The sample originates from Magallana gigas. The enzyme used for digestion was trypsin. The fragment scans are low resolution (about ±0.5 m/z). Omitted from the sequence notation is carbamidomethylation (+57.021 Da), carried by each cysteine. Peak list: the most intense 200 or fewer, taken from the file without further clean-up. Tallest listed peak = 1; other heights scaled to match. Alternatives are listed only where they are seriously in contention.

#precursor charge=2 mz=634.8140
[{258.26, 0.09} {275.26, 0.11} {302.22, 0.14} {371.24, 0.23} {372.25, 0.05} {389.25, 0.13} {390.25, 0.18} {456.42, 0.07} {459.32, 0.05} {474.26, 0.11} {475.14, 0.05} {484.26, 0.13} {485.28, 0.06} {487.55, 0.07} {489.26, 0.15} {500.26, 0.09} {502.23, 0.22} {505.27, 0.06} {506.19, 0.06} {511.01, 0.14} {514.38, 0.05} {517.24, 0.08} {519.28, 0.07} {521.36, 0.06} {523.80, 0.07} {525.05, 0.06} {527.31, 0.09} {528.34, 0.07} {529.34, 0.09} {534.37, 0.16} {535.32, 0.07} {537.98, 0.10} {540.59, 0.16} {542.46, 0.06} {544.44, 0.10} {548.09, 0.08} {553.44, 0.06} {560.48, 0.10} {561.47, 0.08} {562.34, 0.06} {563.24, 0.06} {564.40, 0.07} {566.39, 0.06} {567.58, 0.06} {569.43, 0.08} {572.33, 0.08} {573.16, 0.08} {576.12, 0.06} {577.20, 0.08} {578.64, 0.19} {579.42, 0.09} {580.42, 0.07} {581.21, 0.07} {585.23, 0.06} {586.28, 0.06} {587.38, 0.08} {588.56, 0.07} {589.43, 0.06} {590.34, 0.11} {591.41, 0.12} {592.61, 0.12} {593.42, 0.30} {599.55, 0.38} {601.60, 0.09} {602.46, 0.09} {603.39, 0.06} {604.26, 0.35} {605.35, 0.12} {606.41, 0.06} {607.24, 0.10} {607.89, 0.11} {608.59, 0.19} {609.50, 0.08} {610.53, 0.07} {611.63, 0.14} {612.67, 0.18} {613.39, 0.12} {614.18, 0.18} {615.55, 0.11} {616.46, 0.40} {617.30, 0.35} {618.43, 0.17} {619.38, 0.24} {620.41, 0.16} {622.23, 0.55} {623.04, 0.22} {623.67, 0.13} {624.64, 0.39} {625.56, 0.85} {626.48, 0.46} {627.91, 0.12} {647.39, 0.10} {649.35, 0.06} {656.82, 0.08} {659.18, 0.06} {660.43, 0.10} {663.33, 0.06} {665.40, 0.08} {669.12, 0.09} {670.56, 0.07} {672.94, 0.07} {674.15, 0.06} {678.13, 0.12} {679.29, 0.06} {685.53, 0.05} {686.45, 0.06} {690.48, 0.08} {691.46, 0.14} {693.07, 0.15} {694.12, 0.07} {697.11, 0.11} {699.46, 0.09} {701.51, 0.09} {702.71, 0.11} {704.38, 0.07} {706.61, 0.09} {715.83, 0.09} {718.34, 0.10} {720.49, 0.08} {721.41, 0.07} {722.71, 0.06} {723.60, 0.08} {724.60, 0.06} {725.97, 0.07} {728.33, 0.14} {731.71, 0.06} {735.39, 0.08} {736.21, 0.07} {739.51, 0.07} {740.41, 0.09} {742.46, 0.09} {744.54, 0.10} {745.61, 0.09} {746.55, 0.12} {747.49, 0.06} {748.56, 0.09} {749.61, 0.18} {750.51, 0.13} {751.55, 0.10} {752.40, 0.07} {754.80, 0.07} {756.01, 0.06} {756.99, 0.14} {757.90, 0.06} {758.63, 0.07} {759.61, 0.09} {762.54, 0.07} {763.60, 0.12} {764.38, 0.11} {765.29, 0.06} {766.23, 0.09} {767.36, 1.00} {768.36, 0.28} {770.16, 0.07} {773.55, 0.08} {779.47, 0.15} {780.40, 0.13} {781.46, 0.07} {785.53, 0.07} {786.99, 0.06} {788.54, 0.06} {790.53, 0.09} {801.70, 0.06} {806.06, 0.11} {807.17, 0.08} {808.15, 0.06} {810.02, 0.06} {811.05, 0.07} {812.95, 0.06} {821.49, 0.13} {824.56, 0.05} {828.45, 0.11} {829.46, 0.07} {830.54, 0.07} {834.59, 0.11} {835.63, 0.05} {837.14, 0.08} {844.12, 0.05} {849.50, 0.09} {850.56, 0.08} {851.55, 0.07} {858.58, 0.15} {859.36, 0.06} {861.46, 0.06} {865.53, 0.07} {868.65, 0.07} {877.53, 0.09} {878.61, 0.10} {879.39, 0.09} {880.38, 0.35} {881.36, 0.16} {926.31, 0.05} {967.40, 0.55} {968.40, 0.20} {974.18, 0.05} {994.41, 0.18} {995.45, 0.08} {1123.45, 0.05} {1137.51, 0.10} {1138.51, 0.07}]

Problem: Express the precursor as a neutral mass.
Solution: In daltons, 1267.613, from (m/z − 1.00728) × 2.

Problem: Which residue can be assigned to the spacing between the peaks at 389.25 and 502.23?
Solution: A gap of 112.98 fits leucine or isoleucine (L/I), residue mass 113.08.

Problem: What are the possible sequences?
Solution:
1. MGLSLYDVDQK (confidence 99%)

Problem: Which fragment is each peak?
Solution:
y2: 275.26
y3: 390.25
y4: 489.26
y5: 604.26
y6: 767.36
y7: 880.38
y8: 967.40
y10: 1137.51
b4: 389.25
b5: 502.23
b9: 994.41
b4-H2O: 371.24
b8-H2O: 861.46
b5-H2O or y8++: 484.26
parent-H2O++: 625.56
y5 isotope: 605.35
y6 isotope: 768.36
y7 isotope: 881.36
y8 isotope: 968.40
b9 isotope: 995.45
y10 isotope: 1138.51